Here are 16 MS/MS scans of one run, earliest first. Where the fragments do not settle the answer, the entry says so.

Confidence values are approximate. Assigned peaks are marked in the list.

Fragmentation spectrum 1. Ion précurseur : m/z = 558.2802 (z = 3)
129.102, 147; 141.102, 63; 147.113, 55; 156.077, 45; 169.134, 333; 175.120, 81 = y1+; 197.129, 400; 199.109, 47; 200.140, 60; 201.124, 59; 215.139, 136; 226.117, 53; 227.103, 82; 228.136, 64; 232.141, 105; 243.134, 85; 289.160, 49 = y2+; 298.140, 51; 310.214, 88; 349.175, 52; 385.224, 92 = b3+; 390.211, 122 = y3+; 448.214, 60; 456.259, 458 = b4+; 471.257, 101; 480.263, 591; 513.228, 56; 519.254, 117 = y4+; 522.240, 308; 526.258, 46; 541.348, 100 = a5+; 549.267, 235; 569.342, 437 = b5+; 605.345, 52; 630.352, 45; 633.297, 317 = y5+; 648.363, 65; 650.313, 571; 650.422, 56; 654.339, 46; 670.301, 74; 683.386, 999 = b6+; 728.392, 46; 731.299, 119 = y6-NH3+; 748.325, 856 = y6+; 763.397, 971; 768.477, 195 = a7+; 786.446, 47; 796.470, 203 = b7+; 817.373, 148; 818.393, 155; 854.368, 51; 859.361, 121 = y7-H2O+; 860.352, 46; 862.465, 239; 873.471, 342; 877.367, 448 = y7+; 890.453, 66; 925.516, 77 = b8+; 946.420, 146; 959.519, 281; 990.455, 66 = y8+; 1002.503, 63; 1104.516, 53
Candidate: RLDAINLEN[+0.9840]NETNR (0.95)
Modifications: deamidation on N9 | Protein: Fructose-bisphosphate aldolase 2 (aldo-2, P46563) | Position in protein: 47-60

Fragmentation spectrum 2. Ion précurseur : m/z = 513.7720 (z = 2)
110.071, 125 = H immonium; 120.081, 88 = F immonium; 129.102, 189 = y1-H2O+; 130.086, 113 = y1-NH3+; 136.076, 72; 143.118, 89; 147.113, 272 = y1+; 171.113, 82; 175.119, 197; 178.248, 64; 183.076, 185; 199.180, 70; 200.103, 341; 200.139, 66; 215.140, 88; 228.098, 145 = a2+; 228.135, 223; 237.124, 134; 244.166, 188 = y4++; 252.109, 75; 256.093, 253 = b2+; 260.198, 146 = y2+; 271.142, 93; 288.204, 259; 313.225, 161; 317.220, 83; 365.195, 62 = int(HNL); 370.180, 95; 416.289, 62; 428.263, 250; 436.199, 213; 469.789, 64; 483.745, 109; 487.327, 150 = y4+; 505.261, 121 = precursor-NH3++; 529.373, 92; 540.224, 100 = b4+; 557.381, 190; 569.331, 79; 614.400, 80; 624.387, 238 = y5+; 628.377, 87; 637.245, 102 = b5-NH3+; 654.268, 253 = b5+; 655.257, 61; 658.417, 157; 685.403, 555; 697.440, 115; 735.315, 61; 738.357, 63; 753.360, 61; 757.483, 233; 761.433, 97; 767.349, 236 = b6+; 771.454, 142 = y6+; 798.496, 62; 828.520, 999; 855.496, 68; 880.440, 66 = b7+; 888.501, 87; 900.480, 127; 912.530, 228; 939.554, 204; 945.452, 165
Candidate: [+26.0157]-DNFHNLLK (0.80)

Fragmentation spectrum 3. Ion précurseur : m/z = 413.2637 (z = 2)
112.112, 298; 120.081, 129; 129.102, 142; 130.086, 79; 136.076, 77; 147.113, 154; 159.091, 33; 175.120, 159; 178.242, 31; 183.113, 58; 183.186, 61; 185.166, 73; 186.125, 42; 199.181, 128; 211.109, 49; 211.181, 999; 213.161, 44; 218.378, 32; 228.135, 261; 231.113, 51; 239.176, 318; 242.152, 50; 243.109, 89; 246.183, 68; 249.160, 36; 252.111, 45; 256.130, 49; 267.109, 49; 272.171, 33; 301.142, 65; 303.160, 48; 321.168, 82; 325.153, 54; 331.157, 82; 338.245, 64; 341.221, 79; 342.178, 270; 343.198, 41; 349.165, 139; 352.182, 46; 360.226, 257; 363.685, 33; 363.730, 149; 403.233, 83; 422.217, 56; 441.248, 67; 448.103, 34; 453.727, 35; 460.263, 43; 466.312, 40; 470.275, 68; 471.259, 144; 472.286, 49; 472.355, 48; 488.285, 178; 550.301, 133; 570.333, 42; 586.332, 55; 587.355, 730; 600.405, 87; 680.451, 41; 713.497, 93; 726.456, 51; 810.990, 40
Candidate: not identified

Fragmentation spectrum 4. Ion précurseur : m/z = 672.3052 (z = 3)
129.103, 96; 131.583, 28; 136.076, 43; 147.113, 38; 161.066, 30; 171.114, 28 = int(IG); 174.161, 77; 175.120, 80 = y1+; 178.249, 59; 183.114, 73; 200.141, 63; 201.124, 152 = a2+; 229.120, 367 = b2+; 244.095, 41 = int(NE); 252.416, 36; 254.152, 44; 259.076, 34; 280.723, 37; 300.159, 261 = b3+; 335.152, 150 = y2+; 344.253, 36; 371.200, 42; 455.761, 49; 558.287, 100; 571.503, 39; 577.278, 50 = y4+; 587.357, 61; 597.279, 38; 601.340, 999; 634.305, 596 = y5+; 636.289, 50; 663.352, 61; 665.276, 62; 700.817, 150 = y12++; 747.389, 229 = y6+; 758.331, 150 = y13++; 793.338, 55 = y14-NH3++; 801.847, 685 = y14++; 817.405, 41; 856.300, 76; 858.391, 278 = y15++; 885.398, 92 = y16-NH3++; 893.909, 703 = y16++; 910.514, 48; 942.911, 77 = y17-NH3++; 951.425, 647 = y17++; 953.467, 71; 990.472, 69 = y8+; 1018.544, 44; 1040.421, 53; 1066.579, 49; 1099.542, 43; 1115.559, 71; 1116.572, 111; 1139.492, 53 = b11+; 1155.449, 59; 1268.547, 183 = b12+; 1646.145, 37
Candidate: IDALSDESATNEIGIEC[+57.0215]R with a sodium ion in place of a proton (+21.982 Da); the site is not settled (0.90)
Protein: Nop domain-containing protein (nol-58, O45012) | Position in protein: 370-387

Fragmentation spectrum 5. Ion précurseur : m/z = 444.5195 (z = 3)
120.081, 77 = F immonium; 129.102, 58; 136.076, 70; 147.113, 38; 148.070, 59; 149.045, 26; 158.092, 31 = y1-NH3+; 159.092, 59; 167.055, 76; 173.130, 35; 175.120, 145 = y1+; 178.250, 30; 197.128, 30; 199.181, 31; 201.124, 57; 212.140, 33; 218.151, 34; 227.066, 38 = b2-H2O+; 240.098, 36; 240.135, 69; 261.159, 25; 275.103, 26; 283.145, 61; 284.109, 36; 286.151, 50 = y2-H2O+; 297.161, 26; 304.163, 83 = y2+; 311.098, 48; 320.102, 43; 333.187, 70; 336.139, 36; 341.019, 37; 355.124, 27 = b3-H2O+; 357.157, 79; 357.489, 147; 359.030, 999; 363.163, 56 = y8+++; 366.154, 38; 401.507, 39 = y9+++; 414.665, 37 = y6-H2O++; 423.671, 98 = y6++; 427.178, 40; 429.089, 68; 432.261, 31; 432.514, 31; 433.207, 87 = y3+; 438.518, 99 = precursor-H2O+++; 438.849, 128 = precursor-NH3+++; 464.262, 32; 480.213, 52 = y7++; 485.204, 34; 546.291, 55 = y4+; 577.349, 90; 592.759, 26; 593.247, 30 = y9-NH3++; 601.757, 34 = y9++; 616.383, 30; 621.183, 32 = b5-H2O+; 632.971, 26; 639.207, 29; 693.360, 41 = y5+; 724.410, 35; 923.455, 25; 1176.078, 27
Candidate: EDQIDFLEER, carrying a calcium ion in place of two protons (+37.947 Da) at an undetermined site (0.90)
Protein: Heat shock protein 90 (hsp-90, Q18688) | Position in protein: 180-189

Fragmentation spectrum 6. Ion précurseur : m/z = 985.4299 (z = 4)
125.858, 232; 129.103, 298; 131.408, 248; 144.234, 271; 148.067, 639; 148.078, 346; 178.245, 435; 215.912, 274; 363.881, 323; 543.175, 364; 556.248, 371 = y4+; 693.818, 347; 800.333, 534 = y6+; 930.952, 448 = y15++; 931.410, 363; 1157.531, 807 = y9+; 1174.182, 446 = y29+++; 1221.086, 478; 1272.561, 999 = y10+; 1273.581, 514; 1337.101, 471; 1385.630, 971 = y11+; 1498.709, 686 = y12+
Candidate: SGIC[+57.0215]DENEN[+0.9840]M[+15.9949]VTMHDVLDAQYLLDTQKDESYMR picked at isotope +1 (0.25); or SGIC[+57.0215]DEN[+0.9840]ENM[+15.9949]VTMHDVLDAQYLLDTQKDESYMR picked at isotope +1 (0.25); or SGIC[+57.0215]DENENMVTM[+15.9949]HDVLDAQYLLDTQKDESYMR picked at isotope +2 (0.20); or SGIC[+57.0215]DENENM[+15.9949]VTMHDVLDAQYLLDTQKDESYMR picked at isotope +2 (0.20)
Protein: Putative H/ACA ribonucleoprotein complex subunit 4 (dkc-1, O17919) | Position in protein: 239-271

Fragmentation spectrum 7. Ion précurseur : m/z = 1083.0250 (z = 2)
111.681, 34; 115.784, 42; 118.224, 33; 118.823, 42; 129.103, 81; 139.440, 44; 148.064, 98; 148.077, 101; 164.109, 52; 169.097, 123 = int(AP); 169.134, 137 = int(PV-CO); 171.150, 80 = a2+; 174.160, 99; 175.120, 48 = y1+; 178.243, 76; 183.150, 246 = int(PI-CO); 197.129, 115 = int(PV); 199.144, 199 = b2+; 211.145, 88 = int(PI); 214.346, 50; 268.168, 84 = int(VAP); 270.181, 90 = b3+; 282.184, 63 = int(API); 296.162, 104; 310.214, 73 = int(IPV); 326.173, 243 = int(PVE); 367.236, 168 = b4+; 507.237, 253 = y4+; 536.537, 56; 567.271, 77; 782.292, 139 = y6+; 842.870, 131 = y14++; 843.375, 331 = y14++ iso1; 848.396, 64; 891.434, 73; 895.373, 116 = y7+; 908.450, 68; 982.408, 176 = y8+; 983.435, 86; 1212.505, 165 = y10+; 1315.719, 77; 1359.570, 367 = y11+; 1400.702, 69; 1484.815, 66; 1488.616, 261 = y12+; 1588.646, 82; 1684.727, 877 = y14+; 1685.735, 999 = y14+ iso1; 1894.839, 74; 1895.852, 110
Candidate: VVAPIPVEFETSLC[+57.0215]DATC[+57.0215]R picked at isotope +1 (0.99)
Modifications: carbamidomethylation on C14 and carbamidomethylation on C18 | Protein: Muscle M-line assembly protein unc-89 (unc-89, O01761) | Position in protein: 2652-2670

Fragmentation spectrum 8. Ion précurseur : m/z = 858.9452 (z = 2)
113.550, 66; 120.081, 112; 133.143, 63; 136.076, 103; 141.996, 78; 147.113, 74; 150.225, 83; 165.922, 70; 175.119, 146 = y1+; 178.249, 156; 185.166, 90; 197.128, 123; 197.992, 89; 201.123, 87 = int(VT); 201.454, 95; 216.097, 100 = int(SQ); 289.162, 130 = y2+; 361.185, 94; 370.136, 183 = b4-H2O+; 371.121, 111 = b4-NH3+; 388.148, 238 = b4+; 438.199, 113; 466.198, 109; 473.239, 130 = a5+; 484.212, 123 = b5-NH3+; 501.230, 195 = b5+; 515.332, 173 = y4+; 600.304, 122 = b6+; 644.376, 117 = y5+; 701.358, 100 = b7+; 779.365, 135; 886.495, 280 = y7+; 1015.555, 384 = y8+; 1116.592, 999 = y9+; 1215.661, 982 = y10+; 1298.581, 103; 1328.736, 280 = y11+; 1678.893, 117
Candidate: N[+0.9840]GSQIVTEELELLNR picked at isotope +1 (0.85)
Modifications: deamidation on N1

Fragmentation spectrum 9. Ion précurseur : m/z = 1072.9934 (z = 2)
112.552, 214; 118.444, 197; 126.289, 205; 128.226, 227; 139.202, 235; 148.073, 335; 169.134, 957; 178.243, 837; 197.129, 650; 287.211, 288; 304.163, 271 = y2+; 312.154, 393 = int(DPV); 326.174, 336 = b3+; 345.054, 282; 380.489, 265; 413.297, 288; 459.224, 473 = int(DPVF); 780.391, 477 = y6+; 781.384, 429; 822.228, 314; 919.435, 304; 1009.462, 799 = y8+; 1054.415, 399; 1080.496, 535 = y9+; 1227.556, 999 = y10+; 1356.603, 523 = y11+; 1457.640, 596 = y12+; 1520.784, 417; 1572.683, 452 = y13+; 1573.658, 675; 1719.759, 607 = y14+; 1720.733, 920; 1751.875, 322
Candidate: IDPVFDTEFANDLFSEER picked at isotope +1 (0.99)
Modifications: none | Protein: HEAT repeat-containing protein 1 homolog (toe-1, Q23495) | Position in protein: 58-75

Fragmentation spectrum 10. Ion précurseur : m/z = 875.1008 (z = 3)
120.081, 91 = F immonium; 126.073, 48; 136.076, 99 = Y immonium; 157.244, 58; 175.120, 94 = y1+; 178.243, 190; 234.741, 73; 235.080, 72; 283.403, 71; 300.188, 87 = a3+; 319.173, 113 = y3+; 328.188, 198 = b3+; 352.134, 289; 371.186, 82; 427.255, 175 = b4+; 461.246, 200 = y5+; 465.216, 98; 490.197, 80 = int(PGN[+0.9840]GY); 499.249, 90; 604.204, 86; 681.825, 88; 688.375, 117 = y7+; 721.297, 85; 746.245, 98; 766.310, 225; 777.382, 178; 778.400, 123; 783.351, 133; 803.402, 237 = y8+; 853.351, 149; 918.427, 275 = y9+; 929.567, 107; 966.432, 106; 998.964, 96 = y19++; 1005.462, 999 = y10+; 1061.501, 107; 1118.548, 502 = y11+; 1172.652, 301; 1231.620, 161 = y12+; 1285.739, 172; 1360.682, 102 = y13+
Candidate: LDVVLSPGN[+0.9840]GYFEIISDDQVAASGR (0.90)
Modifications: deamidation on N9 | Protein: Fatty acid synthase (fasn-1, P91871) | Position in protein: 979-1003

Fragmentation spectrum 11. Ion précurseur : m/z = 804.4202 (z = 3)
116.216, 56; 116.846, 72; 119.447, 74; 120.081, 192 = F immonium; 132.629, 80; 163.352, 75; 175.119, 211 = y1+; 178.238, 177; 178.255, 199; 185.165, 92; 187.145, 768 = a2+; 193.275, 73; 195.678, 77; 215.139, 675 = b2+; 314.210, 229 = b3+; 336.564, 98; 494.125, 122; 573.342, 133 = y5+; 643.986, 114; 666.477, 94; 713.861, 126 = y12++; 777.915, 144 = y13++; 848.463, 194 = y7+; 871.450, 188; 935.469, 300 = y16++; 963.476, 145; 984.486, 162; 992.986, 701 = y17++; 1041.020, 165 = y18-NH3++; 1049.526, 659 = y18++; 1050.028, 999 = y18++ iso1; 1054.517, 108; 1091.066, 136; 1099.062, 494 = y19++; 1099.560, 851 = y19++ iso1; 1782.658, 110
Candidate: TLVLDEADKLLSQDFQGILDR with a sodium ion in place of a proton (+21.982 Da) (unlocalised) (0.40)

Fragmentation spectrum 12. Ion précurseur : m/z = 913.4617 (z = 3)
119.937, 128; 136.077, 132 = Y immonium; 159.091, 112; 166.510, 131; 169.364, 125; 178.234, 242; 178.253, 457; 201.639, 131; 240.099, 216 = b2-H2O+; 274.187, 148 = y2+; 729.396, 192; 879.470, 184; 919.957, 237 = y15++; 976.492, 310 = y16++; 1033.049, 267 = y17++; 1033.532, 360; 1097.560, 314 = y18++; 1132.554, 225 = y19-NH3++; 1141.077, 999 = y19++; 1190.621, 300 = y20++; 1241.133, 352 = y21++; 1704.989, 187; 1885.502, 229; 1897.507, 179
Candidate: EQTVSELLPIYMQLLNDQTPEVR with a sodium ion in place of a proton (+21.982 Da) (unlocalised) (0.40)

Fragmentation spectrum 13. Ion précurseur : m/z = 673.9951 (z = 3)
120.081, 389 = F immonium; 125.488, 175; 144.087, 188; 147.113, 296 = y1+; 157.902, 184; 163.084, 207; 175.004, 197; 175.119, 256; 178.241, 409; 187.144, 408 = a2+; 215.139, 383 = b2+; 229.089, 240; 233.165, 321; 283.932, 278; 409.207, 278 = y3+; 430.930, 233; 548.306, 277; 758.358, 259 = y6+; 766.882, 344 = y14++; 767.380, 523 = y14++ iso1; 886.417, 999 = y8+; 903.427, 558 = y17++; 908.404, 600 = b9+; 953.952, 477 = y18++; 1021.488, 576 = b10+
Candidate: LTGTDPEATIIGAFAMFDK with a sodium ion in place of a proton (+21.982 Da) (unlocalised) (0.90)
Protein: Myosin regulatory light chain 1 (mlc-1, P19625) | Position in protein: 89-107

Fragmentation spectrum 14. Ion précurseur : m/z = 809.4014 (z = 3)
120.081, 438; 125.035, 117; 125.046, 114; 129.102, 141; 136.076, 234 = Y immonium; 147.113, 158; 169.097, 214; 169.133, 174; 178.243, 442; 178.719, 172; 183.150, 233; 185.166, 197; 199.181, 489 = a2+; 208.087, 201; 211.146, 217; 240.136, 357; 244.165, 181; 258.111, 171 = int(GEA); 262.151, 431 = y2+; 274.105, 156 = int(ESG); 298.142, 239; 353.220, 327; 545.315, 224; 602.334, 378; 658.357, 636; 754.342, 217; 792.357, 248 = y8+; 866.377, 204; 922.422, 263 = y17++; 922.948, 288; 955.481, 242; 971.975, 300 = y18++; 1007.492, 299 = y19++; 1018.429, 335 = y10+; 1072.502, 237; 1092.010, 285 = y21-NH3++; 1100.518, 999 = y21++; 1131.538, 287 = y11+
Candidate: LIGEAVLGYILDLPESGPSSDSR + a potassium ion in place of a proton (+37.956 Da) (site open) (0.40)

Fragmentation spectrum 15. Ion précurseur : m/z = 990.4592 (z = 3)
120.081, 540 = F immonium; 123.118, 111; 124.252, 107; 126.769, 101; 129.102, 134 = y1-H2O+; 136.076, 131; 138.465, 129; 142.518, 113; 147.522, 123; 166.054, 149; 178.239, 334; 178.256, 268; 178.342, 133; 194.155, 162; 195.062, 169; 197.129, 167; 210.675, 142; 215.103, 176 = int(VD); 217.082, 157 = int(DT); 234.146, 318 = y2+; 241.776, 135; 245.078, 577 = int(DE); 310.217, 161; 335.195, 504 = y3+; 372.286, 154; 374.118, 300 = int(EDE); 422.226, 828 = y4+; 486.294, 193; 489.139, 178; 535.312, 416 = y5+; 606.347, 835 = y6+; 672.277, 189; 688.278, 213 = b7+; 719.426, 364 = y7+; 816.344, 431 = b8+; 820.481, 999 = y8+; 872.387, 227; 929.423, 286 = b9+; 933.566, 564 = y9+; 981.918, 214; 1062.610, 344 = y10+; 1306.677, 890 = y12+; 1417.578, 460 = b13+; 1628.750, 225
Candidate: N[+0.9840]GVDTEAQLDEDEFVDEEITIALSTSK (0.95)
Modifications: deamidation on N1 | Protein: Eukaryotic translation initiation factor 3 subunit B (eif-3.B, Q9XWI6) | Position in protein: 687-713

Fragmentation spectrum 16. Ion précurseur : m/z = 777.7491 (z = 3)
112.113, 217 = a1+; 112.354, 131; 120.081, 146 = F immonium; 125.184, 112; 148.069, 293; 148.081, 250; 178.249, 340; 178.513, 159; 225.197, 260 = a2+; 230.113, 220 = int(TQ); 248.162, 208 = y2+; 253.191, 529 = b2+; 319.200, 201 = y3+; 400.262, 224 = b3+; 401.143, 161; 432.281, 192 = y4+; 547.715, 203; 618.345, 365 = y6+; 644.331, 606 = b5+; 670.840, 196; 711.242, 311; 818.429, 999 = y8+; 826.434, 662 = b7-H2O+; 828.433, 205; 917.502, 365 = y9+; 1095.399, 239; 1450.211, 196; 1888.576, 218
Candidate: [+26.0157]-ILFDELSLLDTQVAEGELATK (0.40)

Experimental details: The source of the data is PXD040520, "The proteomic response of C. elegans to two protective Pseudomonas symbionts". The sample is from Caenorhabditis elegans. The study asks how two protective Pseudomonas isolates from the natural C. elegans microbiota change the host proteome. Wild-type worms were raised on peptone-free medium plates with lawns of P. lurida MYb11, P. fluorescens MYb115 or the control E. coli OP50, and were harvested as young adults, with four biological replicates per diet. The digest was prepared with trypsin. Mass spectrometer Orbitrap Fusion Lumos, fragmentation HCD.